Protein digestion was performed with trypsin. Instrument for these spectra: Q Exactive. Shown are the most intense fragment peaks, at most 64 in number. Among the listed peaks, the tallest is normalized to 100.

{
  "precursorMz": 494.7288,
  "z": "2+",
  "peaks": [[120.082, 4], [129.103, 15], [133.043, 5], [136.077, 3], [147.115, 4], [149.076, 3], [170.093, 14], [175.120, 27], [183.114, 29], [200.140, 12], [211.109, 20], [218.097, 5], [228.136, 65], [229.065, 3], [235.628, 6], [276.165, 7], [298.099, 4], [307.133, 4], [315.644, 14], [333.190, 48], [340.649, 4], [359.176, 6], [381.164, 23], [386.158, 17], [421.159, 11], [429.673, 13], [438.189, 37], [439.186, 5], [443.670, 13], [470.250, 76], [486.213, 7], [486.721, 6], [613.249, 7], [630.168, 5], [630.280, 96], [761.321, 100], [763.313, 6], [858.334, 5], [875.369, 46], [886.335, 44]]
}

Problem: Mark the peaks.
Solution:
175.120 y1
276.165 y2
333.190 y3
470.250 y4
235.628 y4 2+
630.280 y5
315.644 y5 2+
761.321 y6
381.164 y6 2+
875.369 y7
438.189 y7 2+
228.136 b2
359.176 b3
613.249 y5-NH3
307.133 y5-NH3 2+
858.334 y7-NH3
429.673 y7-NH3 2+
211.109 b2-NH3
200.140 a2
486.213 prec-NH3 2+
298.099 internal C[Carbamidomethyl]H
133.043 Imm-C(cam)

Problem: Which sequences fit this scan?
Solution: LNMC[Carbamidomethyl]HGTR
Match probability: 0.99
Other contenders: none close

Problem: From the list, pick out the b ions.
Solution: b2 and b3.